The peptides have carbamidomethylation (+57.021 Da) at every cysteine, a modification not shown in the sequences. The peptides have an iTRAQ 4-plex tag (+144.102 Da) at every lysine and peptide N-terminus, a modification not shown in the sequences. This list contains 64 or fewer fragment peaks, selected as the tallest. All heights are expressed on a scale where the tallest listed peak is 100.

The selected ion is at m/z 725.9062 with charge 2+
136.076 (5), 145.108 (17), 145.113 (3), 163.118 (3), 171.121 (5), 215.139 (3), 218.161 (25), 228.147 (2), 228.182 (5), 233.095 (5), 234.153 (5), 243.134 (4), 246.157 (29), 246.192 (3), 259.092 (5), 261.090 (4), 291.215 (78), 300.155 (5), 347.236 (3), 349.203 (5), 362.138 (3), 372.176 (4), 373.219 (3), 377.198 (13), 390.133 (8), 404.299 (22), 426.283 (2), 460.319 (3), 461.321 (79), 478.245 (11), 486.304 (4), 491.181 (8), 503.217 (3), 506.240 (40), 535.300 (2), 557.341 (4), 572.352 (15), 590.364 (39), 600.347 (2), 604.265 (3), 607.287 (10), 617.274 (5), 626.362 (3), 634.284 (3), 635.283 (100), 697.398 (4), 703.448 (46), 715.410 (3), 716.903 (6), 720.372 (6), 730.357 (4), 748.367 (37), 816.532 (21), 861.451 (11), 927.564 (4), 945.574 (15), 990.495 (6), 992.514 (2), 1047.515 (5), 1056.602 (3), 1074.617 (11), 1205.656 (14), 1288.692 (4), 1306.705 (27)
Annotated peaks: {"b4": 635.283, "y3": 461.321, "y1": 291.215, "y5": 703.448, "b3": 506.240, "y4": 590.364, "b5": 748.367, "b1": 246.157, "a1": 218.161, "y2": 404.299, "y6": 816.532, "whole tag": 145.108, "y4-H2O": 572.352, "y7": 945.574, "y9": 1205.656, "b2": 377.198, "y8": 1074.617, "b6": 861.451, "a3": 478.245, "a4": 607.287, "int. MEE": 390.133, "b7": 990.495, "a5": 720.372, "precursor-H2O++": 716.903, "b8": 1047.515, "int. EE": 259.092, "a2": 349.203, "int. LEG": 300.155, "b4-H2O": 617.274, "int. ME-CO": 233.095, "int. EI": 243.134, "int. EEI": 372.176, "int. ME": 261.090, "y7-H2O": 927.564, "b5-H2O": 730.357, "int. MEEI": 503.217, "int. EI-CO": 215.139, "y8-H2O": 1056.602}
Leading candidate: TMEEILEGLK - 99%
Modified residues: only the fixed ones
Chemical formula: C58[13C]6H111N13[15N]2O20S
Explained intensity: 86%
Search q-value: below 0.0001
Source protein: Serine protease inhibitor A3K (Serpina3k, P07759)
Position in protein: 94-103
Stretches of unproven order: none

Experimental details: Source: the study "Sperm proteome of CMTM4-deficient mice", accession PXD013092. Sample: Mus musculus. Recorded for this sample: material: sperm; itraq mix: Cmtm4 knockout and wild type. The protease used was trypsin. Mass spectrometer: Q Exactive.